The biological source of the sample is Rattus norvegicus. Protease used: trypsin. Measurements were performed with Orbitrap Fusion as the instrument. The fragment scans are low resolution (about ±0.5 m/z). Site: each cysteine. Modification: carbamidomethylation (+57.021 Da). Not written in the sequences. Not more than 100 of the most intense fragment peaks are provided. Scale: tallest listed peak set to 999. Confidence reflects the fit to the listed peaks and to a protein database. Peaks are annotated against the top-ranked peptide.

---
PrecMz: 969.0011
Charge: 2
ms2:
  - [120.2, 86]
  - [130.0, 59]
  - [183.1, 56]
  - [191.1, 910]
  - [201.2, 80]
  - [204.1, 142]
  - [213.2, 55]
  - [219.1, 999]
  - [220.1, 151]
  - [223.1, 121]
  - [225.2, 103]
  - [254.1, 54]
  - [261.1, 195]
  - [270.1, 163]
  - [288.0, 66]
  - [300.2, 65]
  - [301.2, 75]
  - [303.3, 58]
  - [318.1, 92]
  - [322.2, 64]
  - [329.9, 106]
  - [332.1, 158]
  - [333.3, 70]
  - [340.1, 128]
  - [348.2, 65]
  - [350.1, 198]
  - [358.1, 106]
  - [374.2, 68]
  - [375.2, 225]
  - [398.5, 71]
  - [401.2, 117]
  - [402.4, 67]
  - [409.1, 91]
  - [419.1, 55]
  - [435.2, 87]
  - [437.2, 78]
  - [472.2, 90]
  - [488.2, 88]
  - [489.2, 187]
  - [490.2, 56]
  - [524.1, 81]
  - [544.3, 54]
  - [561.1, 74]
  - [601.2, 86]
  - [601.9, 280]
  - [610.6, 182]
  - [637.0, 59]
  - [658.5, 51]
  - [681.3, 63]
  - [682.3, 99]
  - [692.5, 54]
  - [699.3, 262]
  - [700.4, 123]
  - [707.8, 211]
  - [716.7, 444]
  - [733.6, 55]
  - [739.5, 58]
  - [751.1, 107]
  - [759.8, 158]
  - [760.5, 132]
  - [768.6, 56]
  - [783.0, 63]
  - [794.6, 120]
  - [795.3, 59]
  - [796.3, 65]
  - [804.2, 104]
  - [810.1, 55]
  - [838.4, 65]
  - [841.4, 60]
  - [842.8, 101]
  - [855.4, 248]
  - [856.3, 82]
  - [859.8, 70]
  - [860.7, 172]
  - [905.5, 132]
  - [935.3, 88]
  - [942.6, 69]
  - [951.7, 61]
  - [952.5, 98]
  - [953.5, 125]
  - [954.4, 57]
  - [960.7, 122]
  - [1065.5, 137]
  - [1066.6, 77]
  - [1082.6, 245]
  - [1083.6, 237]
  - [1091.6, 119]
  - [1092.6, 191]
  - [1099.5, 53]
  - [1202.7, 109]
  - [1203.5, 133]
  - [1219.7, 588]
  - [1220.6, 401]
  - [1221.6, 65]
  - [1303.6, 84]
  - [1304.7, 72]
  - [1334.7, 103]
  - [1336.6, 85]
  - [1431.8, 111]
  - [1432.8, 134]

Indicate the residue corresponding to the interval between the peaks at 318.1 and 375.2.
Gap: 57.1 | Match: glycine (G) | Residue mass: 57.0

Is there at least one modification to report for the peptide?
No modification to report.

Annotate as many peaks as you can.
- 120.2: Imm-F
- 130.0: y1-NH3
- 191.1: a2
- 201.2: b2-H2O
- 204.1: y2
- 219.1: b2
- 300.2: y3-H2O
- 301.2: y3-NH3
- 318.1: y3
- 332.1: b3
- 358.1: y4-NH3
- 375.2: y4
- 401.2: b4-H2O
- 419.1: b4
- 472.2: y5-NH3
- 488.2: b5-H2O
- 489.2: y5
- 490.2: y5 M+1
- 681.3: y7-H2O
- 699.3: y7
- 716.7: y13²⁺
- 759.8: y14²⁺
- 838.4: y8-NH3
- 855.4: b8 or y8
- 859.8: y16²⁺
- 1065.5: b10-NH3
- 1066.6: b10-NH3 M+1
- 1082.6: y10
- 1219.7: y11
- 1220.6: y11 M+1
- 1334.7: y12
- 1431.8: y13

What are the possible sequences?
AFLSSPDHLNRPINGNGK (firm)

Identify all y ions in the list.
y2, y3, y4, y5, y7, y10, y11, y12, y13, y14 and y16.

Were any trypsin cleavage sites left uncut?
Count: 0.

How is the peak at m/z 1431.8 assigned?
m/z 1431.8 is due to y13, that is, the last 13 residues (PDHLNRPINGNGK), charge 1+.

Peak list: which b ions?
b2, b3 and b4.